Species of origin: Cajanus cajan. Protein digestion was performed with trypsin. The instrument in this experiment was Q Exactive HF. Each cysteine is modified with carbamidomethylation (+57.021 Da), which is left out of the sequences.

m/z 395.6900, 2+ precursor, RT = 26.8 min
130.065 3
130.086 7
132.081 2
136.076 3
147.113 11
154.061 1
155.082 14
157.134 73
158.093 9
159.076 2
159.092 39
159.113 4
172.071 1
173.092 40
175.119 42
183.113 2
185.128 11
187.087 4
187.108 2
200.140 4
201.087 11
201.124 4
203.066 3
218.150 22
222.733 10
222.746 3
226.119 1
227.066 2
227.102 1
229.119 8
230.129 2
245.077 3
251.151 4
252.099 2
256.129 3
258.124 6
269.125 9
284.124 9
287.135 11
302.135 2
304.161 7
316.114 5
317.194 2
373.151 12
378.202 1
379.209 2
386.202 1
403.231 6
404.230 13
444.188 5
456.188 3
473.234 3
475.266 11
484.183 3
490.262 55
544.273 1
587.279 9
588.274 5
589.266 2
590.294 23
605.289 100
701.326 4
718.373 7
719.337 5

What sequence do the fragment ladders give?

With m/z 395.6900 and charge 2+, the precursor has a neutral mass of 789.365 Da.

y series, read from the C-terminus, starting from water plus a proton (19.018):
y1 147.113: +128.095 = K
y2 218.150: +71.037 = A
y3 404.230: +186.080 = W
y4 475.266: +71.036 = A
y5 590.294: +115.028 = D
y6 719.337: +129.043 = E
Subtract the last y ion from the whole peptide (MH+): 71.04 = A

We read the b series from the N-terminus, starting from a proton (1.007):
b2 201.087: +200.080 = a gap (could be A + E, in either order)
b3 316.114: +115.027 = D

For the matched peptide, AEDAWAK, the calculated mass is 789.366 Da.

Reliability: firm, 99%
Fragment matches: 130.086 y1-NH3; 147.113 y1; 159.092 W immonium; 173.092 a2; 200.140 y2-H2O; 201.087 b2; 201.124 y2-NH3; 218.150 y2; 287.135 y5-NH3++; 316.114 b3; 373.151 internal DAW; 404.230 y3; 444.188 internal DAWA; 475.266 y4; 590.294 y5; 701.326 y6-H2O; 719.337 y6
Another precursor seems to contribute: ALDSVER, charge 2, m/z 395.21; its peaks: 175.119 y1; 185.128 b2; 304.161 y2; 403.231 y3; 490.262 y4; 605.289 y5; 718.373 y6